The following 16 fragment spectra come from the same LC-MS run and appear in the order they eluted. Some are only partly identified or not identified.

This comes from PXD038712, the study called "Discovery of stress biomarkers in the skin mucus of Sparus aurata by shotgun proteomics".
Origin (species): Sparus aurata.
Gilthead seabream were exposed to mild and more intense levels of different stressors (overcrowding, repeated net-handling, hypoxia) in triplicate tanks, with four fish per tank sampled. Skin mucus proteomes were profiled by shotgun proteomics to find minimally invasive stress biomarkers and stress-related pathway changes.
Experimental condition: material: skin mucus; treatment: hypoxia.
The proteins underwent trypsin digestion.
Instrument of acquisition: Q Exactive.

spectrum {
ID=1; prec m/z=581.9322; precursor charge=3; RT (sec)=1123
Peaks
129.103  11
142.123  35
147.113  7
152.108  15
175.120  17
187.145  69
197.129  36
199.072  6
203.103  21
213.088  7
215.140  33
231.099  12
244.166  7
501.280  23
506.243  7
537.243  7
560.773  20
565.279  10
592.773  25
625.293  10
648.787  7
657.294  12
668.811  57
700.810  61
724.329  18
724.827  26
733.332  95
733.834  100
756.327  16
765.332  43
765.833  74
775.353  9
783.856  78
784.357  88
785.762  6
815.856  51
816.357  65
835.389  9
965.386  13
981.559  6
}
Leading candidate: ITESESSSSRDVSGM(ox)R
Confidence: 90%
PTMs: oxidation on M15 | Calculated monoisotopic mass: 1742.7741 Da | Bond coverage: 7 of 15 | From protein: Lamin A (LMNA, A0A671W445)
Interpreted peaks:
175.120 y1
187.145 a2
197.129 b2-H2O
215.140 b2
501.280 y5-CH4SO
560.773 y11-CH4SO 2+
565.279 y5
592.773 y11 2+
625.293 y12-CH4SO 2+
648.787 y12-NH3 2+
657.294 y12 2+
668.811 y13-CH4SO 2+
700.810 y13 2+
733.332 y14-CH4SO 2+
733.834 y14-CH4SO 2+ iso1
756.327 y14-H2O 2+
765.332 y14 2+
765.833 y14 2+ iso1
783.856 y15-CH4SO 2+
784.357 y15-CH4SO 2+ iso1
815.856 y15 2+
816.357 y15 2+ iso1

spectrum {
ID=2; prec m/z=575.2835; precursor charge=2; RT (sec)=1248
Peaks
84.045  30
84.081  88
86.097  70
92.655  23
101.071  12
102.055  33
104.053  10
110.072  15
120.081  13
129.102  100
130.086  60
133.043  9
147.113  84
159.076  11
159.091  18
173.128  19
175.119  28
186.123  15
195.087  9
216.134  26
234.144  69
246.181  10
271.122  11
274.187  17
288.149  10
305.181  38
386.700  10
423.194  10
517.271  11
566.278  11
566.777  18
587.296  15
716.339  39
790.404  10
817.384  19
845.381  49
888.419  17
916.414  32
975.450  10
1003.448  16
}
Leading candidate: MRDLAEEASK
Confidence: 99%
PTMs: none | Calculated monoisotopic mass: 1148.5496 Da | Bond coverage: 6 of 9 | From protein: Plectin b (LOC115567390, A0A671WSJ2)
Interpreted peaks:
84.045 imm. E-H2O
84.081 imm. K-NH3
86.097 imm. L/I
102.055 imm. E
104.053 imm. M
129.102 y1-H2O
130.086 y1-NH3
147.113 y1
159.076 int AS
216.134 y2-H2O
234.144 y2
271.122 b2-NH3
288.149 b2
305.181 y3
423.194 b7 2+
566.278 precursor-H2O 2+
587.296 b5
716.339 b6
817.384 a7
845.381 b7
888.419 a8
916.414 b8
975.450 a9
1003.448 b9

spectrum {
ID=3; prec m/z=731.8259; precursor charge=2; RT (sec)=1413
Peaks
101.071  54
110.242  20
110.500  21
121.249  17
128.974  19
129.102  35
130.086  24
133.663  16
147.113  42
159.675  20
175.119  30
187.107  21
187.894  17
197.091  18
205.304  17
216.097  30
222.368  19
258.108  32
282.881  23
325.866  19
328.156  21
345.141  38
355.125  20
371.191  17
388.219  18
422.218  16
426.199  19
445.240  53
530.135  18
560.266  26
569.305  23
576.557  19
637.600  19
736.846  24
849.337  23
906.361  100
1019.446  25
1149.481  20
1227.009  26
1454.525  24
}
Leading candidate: VSQELGC(cam)EDGPGSK
Confidence: 99%
PTMs: carbamidomethylation on C7 | Calculated monoisotopic mass: 1461.6406 Da | Bond coverage: 8 of 13 | From protein: ATP-dependent RNA helicase DHX29 (DHX29, A0A671V593)
Interpreted peaks:
101.071 imm. Q
129.102 y1-H2O
130.086 y1-NH3
147.113 y1
187.107 b2
345.141 int SQE
371.191 y4-NH3
388.219 y4
426.199 b4-H2O
445.240 y5
560.266 y6
849.337 y8
906.361 y9
1019.446 y10

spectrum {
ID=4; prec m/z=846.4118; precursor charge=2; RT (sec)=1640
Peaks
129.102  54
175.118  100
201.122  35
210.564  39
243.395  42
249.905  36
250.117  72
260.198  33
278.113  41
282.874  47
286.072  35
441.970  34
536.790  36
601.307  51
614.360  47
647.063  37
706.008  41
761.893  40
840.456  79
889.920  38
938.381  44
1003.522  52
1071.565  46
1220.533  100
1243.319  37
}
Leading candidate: VEC(cam)GSRYPEAAPTVR
Confidence: 90%
PTMs: carbamidomethylation on C3 | Calculated monoisotopic mass: 1690.8097 Da | Bond coverage: 5 of 14 | From protein: Ubiquitin-conjugating enzyme E2 variant 2 (UBE2V2, A0A671ULH4)
Interpreted peaks:
175.118 y1
201.122 a2
614.360 y6
840.456 y8
1003.522 y9
1220.533 b11

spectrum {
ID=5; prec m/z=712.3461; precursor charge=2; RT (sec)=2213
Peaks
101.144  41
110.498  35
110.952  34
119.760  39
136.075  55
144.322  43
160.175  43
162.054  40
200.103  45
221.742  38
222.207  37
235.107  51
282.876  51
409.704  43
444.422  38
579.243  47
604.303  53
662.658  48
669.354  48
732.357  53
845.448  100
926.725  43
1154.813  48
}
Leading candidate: AQTYDLQESNVR
Confidence: 90%
PTMs: none | Calculated monoisotopic mass: 1422.6739 Da | Bond coverage: 4 of 11 | From protein: Septin (SEPTIN10, A0A671WNI0)
Interpreted peaks:
136.075 imm. Y
200.103 b2
579.243 b5
604.303 y5
732.357 y6
845.448 y7

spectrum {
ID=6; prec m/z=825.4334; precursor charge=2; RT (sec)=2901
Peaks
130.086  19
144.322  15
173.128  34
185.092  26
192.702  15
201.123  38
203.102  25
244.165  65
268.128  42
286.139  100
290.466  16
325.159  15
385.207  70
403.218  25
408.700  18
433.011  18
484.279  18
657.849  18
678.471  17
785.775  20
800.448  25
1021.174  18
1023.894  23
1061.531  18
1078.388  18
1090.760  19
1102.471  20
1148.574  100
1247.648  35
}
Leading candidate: TTTVVSSSSSLQEVPK
Confidence: 90%
PTMs: none | Calculated monoisotopic mass: 1648.8519 Da | Bond coverage: 5 of 15 | From protein: Ubiquitin C-terminal hydrolase L3 (LMO7, A0A671UZP1)
Interpreted peaks:
130.086 y1-NH3
173.128 int TV-CO
185.092 b2-H2O
201.123 int TV
203.102 b2
244.165 y2
286.139 b3-H2O
385.207 b4-H2O
403.218 b4
484.279 b5-H2O
800.448 y7
1148.574 y11
1247.648 y12

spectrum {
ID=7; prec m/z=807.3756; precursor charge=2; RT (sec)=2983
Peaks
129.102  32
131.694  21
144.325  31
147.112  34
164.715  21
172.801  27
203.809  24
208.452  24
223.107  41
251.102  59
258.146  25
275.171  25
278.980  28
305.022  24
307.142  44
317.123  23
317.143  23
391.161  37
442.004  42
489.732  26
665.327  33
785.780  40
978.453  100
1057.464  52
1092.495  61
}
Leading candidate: SYGTINPTDGSTIC(cam)K
Confidence: 90%
PTMs: carbamidomethylation on C14 | Calculated monoisotopic mass: 1612.7403 Da | Bond coverage: 6 of 14 | From protein: 10-formyltetrahydrofolate dehydrogenase (ALDH1L2, A0A671WGF7)
Interpreted peaks:
129.102 y1-H2O
147.112 y1
223.107 a2
251.102 b2
307.142 y2
391.161 b4-H2O
489.732 y9 2+
665.327 y6
978.453 y9
1092.495 y10

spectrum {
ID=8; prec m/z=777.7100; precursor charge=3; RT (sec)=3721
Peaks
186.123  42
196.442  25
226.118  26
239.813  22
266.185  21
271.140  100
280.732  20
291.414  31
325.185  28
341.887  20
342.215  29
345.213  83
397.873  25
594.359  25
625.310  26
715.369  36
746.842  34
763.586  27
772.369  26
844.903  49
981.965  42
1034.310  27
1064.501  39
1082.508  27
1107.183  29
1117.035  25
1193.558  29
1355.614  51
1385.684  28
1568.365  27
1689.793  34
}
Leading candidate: VGNVC(cam)LPVHYQGYENQQPTK
Confidence: 90%
PTMs: carbamidomethylation on C5 | Calculated monoisotopic mass: 2330.1114 Da | Bond coverage: 7 of 19 | From protein: Ribonuclease A-domain domain-containing protein (A0A671XL53)
Interpreted peaks:
271.140 b3
345.213 y3
625.310 b6-H2O
715.369 y6
746.842 y12 2+
844.903 y14 2+
1064.501 y9
1355.614 y11

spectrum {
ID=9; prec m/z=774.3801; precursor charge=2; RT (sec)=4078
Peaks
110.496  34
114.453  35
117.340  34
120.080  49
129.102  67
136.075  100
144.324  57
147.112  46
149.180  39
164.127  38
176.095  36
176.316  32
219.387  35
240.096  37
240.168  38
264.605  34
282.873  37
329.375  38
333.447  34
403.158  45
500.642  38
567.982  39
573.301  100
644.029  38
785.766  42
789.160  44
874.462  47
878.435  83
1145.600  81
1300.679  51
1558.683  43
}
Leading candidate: (pyro)-QQYPGLSIGDC(cam)AKK
Confidence: 90%
PTMs: cyclisation to pyroglutamate on the N-terminus and carbamidomethylation on C11 | Calculated monoisotopic mass: 1546.7450 Da | Bond coverage: 4 of 13 | From protein: High mobility group protein B2 (hmgb2b, A0A671UKL0)
Interpreted peaks:
129.102 y1-H2O
136.075 imm. Y
147.112 y1
240.096 b2
403.158 b3
573.301 y11 2+
878.435 y8
1145.600 y11

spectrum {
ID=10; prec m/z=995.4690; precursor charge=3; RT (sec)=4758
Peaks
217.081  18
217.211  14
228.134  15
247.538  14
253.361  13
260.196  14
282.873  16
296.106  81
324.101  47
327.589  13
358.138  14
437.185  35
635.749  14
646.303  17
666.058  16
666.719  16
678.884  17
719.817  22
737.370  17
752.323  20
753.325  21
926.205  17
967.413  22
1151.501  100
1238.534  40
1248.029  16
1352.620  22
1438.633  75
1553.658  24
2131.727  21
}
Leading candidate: SAAGNTILGREAFESELSPSSQTSEC(cam)QK
Confidence: 60%
Could also be: another sequence or form (40%)
Interpreted peaks:
752.323 y6
967.413 y8
1151.501 y10
1238.534 y11

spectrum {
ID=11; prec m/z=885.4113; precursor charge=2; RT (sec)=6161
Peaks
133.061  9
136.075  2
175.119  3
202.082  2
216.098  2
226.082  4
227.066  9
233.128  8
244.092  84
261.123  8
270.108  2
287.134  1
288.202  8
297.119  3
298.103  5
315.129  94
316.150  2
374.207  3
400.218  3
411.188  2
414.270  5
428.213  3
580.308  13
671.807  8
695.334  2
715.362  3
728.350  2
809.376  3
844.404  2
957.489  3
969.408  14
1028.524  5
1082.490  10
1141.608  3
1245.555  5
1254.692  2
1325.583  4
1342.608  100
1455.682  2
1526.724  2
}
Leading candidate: DQAIPYIC(cam)NDYEIR
Confidence: 99%
PTMs: carbamidomethylation on C8 | Calculated monoisotopic mass: 1768.8090 Da | Bond coverage: 11 of 13
Interpreted peaks:
136.075 imm. Y
175.119 y1
216.098 a2
226.082 b2-H2O
227.066 b2-NH3
233.128 int PY-CO
244.092 b2
261.123 int PY
287.134 a3
288.202 y2
297.119 b3-H2O
298.103 b3-NH3
315.129 b3
374.207 int IPY
400.218 y3-NH3
411.188 b4-NH3
428.213 b4
580.308 y4
671.807 y10 2+
695.334 y5
728.350 y11 2+
809.376 y6
969.408 y7
1082.490 y8
1245.555 y9
1325.583 y10-NH3
1342.608 y10
1455.682 y11
1526.724 y12
Another precursor seems to contribute: SNSEVLLALEGDEPAVK/2 at m/z 885.96, with b2 202.082, y4 414.270, y7 715.362, y8 844.404, y9 957.489, y10 1028.524, y11 1141.608, y12 1254.692

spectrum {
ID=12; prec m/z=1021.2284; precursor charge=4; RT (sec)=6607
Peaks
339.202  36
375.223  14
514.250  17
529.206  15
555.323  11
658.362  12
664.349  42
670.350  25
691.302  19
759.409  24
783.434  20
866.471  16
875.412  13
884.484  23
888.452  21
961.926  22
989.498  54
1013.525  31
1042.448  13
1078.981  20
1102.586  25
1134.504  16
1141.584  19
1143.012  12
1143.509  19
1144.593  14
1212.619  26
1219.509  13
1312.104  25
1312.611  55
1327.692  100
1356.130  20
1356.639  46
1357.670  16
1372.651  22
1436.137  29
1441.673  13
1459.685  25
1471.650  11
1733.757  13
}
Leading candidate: LGRDLDLTEQAC(cam)SPLQQSFNEYC(cam)PDIQRQEDEVK
Confidence: 90%
PTMs: carbamidomethylation on C12 and carbamidomethylation on C23 | Calculated monoisotopic mass: 4080.8793 Da | Bond coverage: 14 of 33 | From protein: Envoplakin-like (LOC115575925, A0A671U1Y1)
Interpreted peaks:
339.202 int PLQ
375.223 y3
555.323 b5
670.350 b6
783.434 b7
866.471 b8-H2O
884.484 b8
961.926 y15 2+
1013.525 b9
1078.981 y17 2+
1134.504 y18-NH3 2+
1141.584 b10
1143.012 y18 2+
1143.509 y18 2+ iso1
1144.593 y9
1212.619 b11
1312.104 y21 2+
1312.611 y21 2+ iso1
1372.651 b12
1441.673 b13-H2O
1459.685 b13

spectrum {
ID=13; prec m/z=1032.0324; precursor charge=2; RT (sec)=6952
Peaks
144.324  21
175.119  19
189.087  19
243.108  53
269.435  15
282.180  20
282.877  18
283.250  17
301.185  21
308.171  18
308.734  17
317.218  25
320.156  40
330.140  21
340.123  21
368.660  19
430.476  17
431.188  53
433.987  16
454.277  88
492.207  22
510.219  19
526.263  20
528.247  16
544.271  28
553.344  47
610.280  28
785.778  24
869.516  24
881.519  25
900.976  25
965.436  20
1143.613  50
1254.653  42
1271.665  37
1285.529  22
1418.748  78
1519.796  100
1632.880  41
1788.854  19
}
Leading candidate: TSNQLTFQDFTQVVHGLK
Confidence: 99%
PTMs: none | Calculated monoisotopic mass: 2062.0484 Da | Bond coverage: 10 of 17 | From protein: Lymphocyte cytosolic protein 1 (L-plastin) (LCP1, A0A671TQQ4)
Interpreted peaks:
189.087 b2
243.108 int NQ
308.171 int HGL
317.218 y3
330.140 int SNQ
431.188 b4
454.277 y4
492.207 int TFQD
526.263 b5-H2O
544.271 b5
553.344 y5
881.519 y8
1143.613 y10
1254.653 y11-NH3
1271.665 y11
1418.748 y12
1519.796 y13
1632.880 y14

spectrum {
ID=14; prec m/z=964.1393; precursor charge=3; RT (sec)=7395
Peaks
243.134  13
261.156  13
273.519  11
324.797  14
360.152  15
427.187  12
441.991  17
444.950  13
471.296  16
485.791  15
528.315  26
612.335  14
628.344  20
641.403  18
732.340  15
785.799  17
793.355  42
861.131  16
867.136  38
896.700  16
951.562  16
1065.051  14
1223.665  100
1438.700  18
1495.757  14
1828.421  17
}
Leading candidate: GSNTC(cam)ELIFEDC(cam)KIPEENILGPLNK
Confidence: 90%
PTMs: carbamidomethylation on C5 and carbamidomethylation on C12 | Calculated monoisotopic mass: 2889.3888 Da | Bond coverage: 7 of 24 | From protein: Isovaleryl-CoA dehydrogenase, mitochondrial (IVD, A0A671YL62)
Interpreted peaks:
243.134 int EL
261.156 y2
360.152 b4
471.296 y4
528.315 y5
612.335 y11 2+
641.403 y6
1065.051 y18 2+
1223.665 y11

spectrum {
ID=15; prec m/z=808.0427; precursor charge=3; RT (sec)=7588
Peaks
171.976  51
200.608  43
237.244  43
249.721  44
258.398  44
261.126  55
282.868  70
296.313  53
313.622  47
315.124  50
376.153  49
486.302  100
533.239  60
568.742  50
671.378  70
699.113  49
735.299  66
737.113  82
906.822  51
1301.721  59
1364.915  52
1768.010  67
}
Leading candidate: M(ox)LDLLPSFSEDEDNENAPTIR
Confidence: 60%
Could also be: another sequence or form (40%)
Interpreted peaks:
261.126 b2
376.153 b3
486.302 y4
671.378 y6

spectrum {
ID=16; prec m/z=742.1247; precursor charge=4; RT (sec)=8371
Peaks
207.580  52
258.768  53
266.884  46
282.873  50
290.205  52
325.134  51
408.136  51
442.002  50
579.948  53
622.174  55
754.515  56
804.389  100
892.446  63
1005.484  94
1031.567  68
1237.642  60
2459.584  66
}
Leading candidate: STTTTRLEDLLQDAVEEREQLNEFK
Confidence: 60%
Could also be: another sequence or form (40%)
Interpreted peaks:
1005.484 b9
1237.642 y20 2+